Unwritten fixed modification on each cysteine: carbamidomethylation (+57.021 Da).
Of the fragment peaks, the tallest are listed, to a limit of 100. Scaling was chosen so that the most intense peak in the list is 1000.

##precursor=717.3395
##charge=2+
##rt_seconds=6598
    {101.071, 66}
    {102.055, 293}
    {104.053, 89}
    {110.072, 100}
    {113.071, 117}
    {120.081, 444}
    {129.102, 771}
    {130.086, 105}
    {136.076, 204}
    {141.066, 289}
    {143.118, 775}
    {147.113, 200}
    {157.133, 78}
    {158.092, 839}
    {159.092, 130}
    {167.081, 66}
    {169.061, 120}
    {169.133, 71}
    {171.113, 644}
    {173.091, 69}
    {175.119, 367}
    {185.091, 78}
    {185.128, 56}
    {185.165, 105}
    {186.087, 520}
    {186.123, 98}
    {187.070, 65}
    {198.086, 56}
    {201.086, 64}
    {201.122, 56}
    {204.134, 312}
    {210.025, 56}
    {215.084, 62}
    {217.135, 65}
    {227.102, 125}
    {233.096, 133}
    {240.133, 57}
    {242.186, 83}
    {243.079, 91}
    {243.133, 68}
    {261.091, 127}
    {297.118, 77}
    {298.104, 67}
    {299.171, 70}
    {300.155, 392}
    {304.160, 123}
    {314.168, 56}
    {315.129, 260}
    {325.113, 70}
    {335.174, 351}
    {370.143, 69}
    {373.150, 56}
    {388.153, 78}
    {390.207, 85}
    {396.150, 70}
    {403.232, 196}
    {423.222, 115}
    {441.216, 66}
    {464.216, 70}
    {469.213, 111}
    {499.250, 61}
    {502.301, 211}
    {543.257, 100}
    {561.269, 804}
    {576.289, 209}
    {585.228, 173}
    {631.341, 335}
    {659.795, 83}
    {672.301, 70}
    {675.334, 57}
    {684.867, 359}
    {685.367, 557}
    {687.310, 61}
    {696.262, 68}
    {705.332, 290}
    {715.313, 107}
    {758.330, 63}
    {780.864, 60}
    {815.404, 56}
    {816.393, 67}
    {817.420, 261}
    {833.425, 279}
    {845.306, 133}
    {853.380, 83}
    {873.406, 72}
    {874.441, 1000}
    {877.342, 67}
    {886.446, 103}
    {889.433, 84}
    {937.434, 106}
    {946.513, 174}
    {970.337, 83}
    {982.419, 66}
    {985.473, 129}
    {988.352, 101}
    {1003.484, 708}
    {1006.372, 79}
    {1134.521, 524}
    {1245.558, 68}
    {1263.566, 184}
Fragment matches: 175.119 = y1 +R, 304.160 = y2 +E, 403.232 = y3 +V, 502.301 = y4 +V, 631.341 = y5 +E, 817.420 = y6 +W, 874.441 = y7 +G, 1003.484 = y8 +E, 1134.521 = y9 +M, 1263.566 = y10 +E, 171.113 = b2 +GL, 300.155 = b3 +E, 158.092 = y1-NH3, 985.473 = y8-H2O, 1245.558 = y10-H2O, 143.118 = a2, 373.150 = int(EGW), 102.055 = immonium E, 104.053 = immonium M, 159.092 = immonium W
Peptide: GLEMEGWEVVER
Conf.: 0.99
Alternatives: none
PTMs: none | Calculated monoisotopic mass: 1432.6657 Da | Precursor error: -0.8 ppm | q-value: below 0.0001 | Source protein: DnaJ homolog subfamily C member 11 (Dnajc11, Q5U458) | Location: 85-96 | Measured neutral mass: 1432.664 Da

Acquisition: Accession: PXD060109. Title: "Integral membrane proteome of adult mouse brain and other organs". The specimen is from Mus musculus. The sample: genotype: wild type; material: skeletal muscle; extract: integral membrane fraction (carbonate-extracted); time: adult. The proteins were cleaved with trypsin.